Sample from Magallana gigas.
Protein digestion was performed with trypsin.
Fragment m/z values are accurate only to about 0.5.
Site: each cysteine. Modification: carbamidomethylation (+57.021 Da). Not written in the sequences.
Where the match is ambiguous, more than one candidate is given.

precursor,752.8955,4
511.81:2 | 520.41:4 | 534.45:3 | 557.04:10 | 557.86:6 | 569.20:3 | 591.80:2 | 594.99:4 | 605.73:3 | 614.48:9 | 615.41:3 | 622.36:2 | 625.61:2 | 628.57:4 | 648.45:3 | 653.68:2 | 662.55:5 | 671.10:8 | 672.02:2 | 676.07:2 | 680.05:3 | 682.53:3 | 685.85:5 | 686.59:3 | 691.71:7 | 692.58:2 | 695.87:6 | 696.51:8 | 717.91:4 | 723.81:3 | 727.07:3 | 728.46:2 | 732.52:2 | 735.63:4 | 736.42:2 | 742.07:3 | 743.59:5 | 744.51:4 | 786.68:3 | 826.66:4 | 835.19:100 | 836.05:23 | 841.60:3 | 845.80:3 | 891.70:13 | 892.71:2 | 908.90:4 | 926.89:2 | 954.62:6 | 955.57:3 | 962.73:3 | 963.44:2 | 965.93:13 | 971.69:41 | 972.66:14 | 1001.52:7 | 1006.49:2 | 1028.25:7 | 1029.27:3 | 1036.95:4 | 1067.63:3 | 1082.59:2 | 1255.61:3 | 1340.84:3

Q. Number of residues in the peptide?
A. It contains 25 residues.

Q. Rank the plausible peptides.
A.
1. IKEENLNIICIPTSFQANQLIQEHR (confidence 99%)

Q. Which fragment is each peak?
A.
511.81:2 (unassigned) | 520.41:4 (unassigned) | 534.45:3 (unassigned) | 557.04:10 (y14+++) | 557.86:6 (unassigned) | 569.20:3 (y4) | 591.80:2 (unassigned) | 594.99:4 (unassigned) | 605.73:3 (unassigned) | 614.48:9 (b10++ or b5) | 615.41:3 (unassigned) | 622.36:2 (unassigned) | 625.61:2 (unassigned) | 628.57:4 (unassigned) | 648.45:3 (unassigned) | 653.68:2 (unassigned) | 662.55:5 (unassigned) | 671.10:8 (b11++) | 672.02:2 (unassigned) | 676.07:2 (unassigned) | 680.05:3 (unassigned) | 682.53:3 (unassigned) | 685.85:5 (unassigned) | 686.59:3 (unassigned) | 691.71:7 (unassigned) | 692.58:2 (unassigned) | 695.87:6 (unassigned) | 696.51:8 (unassigned) | 717.91:4 (unassigned) | 723.81:3 (unassigned) | 727.07:3 (unassigned) | 728.46:2 (unassigned) | 732.52:2 (unassigned) | 735.63:4 (unassigned) | 736.42:2 (unassigned) | 742.07:3 (unassigned) | 743.59:5 (unassigned) | 744.51:4 (unassigned) | 786.68:3 (unassigned) | 826.66:4 (unassigned) | 835.19:100 (y14++) | 836.05:23 (unassigned) | 841.60:3 (b7) | 845.80:3 (unassigned) | 891.70:13 (y15++) | 892.71:2 (unassigned) | 908.90:4 (unassigned) | 926.89:2 (unassigned) | 954.62:6 (b8) | 955.57:3 (b8 M+1) | 962.73:3 (unassigned) | 963.44:2 (unassigned) | 965.93:13 (y24+++) | 971.69:41 (y16++) | 972.66:14 (unassigned) | 1001.52:7 (unassigned) | 1006.49:2 (unassigned) | 1028.25:7 (y17++) | 1029.27:3 (unassigned) | 1036.95:4 (unassigned) | 1067.63:3 (b9) | 1082.59:2 (unassigned) | 1255.61:3 (unassigned) | 1340.84:3 (unassigned)

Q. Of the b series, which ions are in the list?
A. b7, b8, b9 and b11.